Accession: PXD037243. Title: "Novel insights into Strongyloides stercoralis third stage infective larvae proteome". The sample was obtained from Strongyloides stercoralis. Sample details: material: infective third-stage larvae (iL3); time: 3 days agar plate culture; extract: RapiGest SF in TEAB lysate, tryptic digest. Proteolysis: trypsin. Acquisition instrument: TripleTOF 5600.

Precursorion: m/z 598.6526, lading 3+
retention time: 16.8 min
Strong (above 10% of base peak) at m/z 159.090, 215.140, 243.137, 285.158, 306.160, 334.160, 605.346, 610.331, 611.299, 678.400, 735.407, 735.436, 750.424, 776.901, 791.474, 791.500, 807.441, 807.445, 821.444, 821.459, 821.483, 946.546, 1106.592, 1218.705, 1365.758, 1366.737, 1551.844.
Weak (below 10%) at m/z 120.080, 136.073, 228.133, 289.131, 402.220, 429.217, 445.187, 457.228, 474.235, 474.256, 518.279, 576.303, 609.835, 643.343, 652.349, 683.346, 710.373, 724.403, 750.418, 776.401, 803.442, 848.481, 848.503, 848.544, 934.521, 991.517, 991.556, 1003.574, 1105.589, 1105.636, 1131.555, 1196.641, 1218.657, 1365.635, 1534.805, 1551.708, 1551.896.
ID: IEWFLNGIPLHNANR (very high, 99%)
Precursor error: -0.7 ppm; Intensity explained: 44%; Bonds covered: 10 of 14; Precursor neutral mass: 1792.936 Da
Peak identities: 821.444 (y7), 1551.844 (y13), 215.140 (a2), 243.137 (b2), 159.090 (immonium W), 1365.758 (y12), 306.160 (y5^2), 611.299 (y5), 285.158 (internal LNG), 474.235 (y4), 1534.805 (y13-17), 991.556 (y9), 429.217 (b3), 776.401 (y13^2), 1218.657 (y11), 934.521 (y8), 120.080 (immonium F), 724.403 (y6), 652.349 (b11-17^2), 1105.589 (y10), 609.835 (y11^2), 228.133 (internal LN)